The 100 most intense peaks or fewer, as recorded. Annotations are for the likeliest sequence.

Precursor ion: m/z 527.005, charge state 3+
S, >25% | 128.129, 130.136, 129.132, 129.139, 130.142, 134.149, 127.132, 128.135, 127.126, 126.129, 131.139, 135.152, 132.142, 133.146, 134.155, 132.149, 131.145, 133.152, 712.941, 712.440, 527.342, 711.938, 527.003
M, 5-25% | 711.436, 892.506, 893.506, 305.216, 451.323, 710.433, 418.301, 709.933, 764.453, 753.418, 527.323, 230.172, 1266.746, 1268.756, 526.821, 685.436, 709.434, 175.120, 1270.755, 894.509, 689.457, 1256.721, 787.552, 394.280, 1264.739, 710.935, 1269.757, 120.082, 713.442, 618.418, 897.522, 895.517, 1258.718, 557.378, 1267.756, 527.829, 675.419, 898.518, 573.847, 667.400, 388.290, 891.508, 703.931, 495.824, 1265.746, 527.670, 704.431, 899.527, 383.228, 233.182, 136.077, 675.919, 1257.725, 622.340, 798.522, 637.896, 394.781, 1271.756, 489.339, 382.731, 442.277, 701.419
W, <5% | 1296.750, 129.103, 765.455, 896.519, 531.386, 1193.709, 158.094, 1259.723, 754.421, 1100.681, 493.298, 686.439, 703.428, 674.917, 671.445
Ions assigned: 126.129 = tag reporter, 127.126 = tag reporter, 127.132 = tag reporter, 128.129 = tag reporter, 128.135 = tag reporter, 129.132 = tag reporter, 129.139 = tag reporter, 130.136 = tag reporter, 130.142 = tag reporter, 131.139 = tag reporter, 131.145 = tag reporter, 132.142 = tag reporter, 132.149 = tag reporter, 133.146 = tag reporter, 133.152 = tag reporter, 134.149 = tag reporter, 134.155 = tag reporter, 135.152 = tag reporter, 305.216 = cleaved tag, 382.731 = y4^2, 451.323 = y1, 527.003 = precursor^3, 527.342 = precursor^3 iso1, 557.378 = b2-17, 667.400 = y3, 685.436 = b3-17, 686.439 = b3-17 iso1, 764.453 = y4, 765.455 = y4 iso1, 798.522 = b4-17, 1100.681 = y7-18
Possible peptides:
1. (tmtpro)-RIQLPSEK(tmtpro), probability 0.90
Mods: a TMTpro tag on the N-terminus and a TMTpro tag on K8
Elemental formula: C58[13C]14H125N15[15N]4O19
Backbone bonds with an ion: 3 of 7
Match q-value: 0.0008
Protein: Gamma-aminobutyric acid receptor-associated protein-like 2 (Gabarapl2, P60521)
Protein positions: 67-74
Precursor neutral mass: 1577.993 Da
Order taken from the database: R1-L4, S6-E7

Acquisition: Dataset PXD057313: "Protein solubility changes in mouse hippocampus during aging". Taxon: Mus musculus. Hippocampal tissue fractions run on short gels, in-gel trypsin digestion, TMT18-plex labelling, pooled, basic pH RP fractionation, nano C18 90 min gradient LC-MS/MS on Orbitrap Exploris 480, data-dependent HCD. Recorded for this sample: run type: fraction series; material: hippocampus; fraction: 9. Proteolytic enzyme: trypsin. MS2 spectra: HCD, acquired on Orbitrap Exploris 480.